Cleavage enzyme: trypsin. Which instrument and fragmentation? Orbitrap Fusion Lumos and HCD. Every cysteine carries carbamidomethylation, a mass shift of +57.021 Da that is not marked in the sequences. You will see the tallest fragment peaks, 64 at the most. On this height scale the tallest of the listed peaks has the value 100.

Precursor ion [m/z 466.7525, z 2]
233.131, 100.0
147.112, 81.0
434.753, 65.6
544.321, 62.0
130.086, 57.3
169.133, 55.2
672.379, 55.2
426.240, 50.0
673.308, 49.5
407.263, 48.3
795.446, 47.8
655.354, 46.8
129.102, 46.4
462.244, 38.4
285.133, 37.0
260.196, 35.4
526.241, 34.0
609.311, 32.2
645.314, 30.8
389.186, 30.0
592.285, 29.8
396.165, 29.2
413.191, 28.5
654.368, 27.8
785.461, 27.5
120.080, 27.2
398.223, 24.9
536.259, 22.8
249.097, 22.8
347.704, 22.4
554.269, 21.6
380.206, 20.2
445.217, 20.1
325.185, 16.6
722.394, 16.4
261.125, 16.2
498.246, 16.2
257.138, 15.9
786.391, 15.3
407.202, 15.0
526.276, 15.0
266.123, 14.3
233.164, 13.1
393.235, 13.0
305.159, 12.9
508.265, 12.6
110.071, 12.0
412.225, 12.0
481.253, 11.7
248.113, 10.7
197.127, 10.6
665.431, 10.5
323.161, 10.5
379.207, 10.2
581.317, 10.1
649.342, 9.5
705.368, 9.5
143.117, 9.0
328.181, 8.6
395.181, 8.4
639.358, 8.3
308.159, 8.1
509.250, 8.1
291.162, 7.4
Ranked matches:
#1 M[+15.9949]LQHFIK (confidence 99%)
Modified residues: oxidation on M1; Molecular formula: C43H69N11O10S; Theoretical neutral mass: 931.4950 Da; Precursor error: -4.8 ppm; Backbone bonds with an ion: 6 of 6; Precursor neutral mass: 931.490 Da; Order taken from the database: none
Assigned peaks: 147.11 = y1, 260.20 = y2, 407.26 = y3, 544.32 = y4, 672.38 = y5, 785.46 = y6, 393.24 = y6 2+, 261.13 = b2, 389.19 = b3, 526.24 = b4, 673.31 = b5, 786.39 = b6, 129.10 = y1-H2O, 130.09 = y1-NH3, 655.35 = y5-NH3, 328.18 = y5-NH3 2+, 197.13 = b2-CH4SO, 325.19 = b3-CH4SO, 462.24 = b4-CH4SO, 609.31 = b5-CH4SO, 722.39 = b6-CH4SO, 233.13 = a2, 498.25 = a4, 645.31 = a5, 434.75 = precursor-CH4SO 2+, 257.14 = internal HF-CO, 266.12 = internal QH, 285.13 = internal HF, 379.21 = internal LQH, 413.19 = internal QHF, 526.28 = internal LQHF, 110.07 = imm. H, 120.08 = imm. F